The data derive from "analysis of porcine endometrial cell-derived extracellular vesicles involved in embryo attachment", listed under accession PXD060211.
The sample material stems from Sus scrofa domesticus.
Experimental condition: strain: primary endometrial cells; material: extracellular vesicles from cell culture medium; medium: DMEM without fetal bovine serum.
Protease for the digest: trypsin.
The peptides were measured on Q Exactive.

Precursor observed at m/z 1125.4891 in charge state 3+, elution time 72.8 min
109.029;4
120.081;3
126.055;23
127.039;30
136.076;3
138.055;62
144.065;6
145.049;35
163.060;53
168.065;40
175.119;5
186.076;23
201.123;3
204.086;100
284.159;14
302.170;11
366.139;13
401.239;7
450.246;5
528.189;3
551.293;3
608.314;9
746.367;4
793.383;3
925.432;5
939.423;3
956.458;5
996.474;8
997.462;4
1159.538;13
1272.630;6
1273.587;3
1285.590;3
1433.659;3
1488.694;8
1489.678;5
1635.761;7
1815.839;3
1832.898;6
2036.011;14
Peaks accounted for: no assignments
Top candidate: unidentified